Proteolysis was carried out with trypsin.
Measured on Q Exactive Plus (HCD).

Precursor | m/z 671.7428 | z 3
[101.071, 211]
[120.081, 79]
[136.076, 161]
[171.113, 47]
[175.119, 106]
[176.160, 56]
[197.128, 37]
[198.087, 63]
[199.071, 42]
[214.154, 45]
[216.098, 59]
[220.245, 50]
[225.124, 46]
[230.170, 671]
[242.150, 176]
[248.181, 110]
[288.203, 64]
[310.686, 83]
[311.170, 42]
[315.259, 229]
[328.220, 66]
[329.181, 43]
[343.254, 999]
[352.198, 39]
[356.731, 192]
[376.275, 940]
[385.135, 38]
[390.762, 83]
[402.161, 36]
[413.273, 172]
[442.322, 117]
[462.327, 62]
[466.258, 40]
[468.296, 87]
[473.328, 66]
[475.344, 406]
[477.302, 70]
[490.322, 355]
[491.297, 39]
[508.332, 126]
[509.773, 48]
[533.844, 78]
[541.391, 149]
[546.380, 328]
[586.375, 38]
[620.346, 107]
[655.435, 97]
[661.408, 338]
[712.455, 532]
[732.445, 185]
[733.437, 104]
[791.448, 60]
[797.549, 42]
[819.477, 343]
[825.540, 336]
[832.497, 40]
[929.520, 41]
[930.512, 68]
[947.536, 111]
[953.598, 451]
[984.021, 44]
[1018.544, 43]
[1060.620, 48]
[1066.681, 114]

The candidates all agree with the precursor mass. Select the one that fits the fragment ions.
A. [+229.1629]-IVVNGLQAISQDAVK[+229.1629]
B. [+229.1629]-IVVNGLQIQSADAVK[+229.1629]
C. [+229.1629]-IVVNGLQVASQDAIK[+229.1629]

B, sequence [+229.1629]-IVVNGLQIQSADAVK[+229.1629]. Looking at matched b and y ions, we get 12 for A, 16 for B and 9 for C.

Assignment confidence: 0.99
Peaks accounted for: 343.254 b1+ | 376.275 y1+ | 230.170 cleaved tag | 712.455 b5+ | 953.598 b7+ | 475.344 y2+ | 819.477 y6+ | 661.408 y4+ | 825.540 b6+ | 546.380 y3+ | 315.259 a1+ | 101.071 Imm-Q | 732.445 y5+ | 242.150 internal LQ | 541.391 b3+ | 442.322 b2+ | 1066.681 b8+ | 947.536 y7+ | 655.435 b4+ | 930.512 y7-NH3+ | 198.087 internal QS-H2O | 216.098 internal QS | 1060.620 y8+ | 171.113 internal GL | 214.154 internal LQ-CO | 329.181 internal IQS | 311.170 internal IQS-H2O | 797.549 a6+ | 929.520 y7-H2O+ | 402.161 internal QSAD